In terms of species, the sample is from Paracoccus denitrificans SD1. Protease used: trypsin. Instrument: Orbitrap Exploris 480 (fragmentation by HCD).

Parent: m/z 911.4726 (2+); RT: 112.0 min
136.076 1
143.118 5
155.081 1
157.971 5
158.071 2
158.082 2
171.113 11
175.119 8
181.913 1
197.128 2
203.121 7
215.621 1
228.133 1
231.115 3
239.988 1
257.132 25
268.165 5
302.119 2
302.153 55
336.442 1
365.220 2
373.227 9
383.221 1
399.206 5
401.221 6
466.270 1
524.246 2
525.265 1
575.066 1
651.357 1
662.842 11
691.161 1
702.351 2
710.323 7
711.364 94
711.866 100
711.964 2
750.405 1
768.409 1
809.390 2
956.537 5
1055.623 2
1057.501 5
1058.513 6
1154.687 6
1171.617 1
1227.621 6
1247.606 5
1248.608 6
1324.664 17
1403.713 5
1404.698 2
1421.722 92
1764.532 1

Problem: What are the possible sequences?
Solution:
#1 GLMVPPGLTFVWFSDR [99%]

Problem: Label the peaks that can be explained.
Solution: 143.118 (a2) | 155.081 (int(PG)) | 171.113 (b2) | 175.119 (y1) | 197.128 (int(VP)) | 203.121 (int(MV-CO)) | 231.115 (int(MV)) | 268.165 (int(PGL)) | 302.153 (b3) | 365.220 (int(PPGL)) | 373.227 (a4) | 401.221 (b4) | 524.246 (y4) | 662.842 (y11(2+)) | 702.351 (y12-H2O(2+)) | 710.323 (y5) | 711.364 (y12(2+)) | 711.866 (y12(2+) 13C) | 809.390 (y6) | 1057.501 (y8) | 1058.513 (y8 13C) | 1227.621 (y10) | 1324.664 (y11) | 1403.713 (y12-H2O) | 1404.698 (y12-NH3) | 1421.722 (y12)

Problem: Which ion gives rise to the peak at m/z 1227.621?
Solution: The peak at m/z 1227.621 is y10: the last 10 residues (GLTFVWFSDR), charge 1+.

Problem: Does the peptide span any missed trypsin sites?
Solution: No missed cleavages.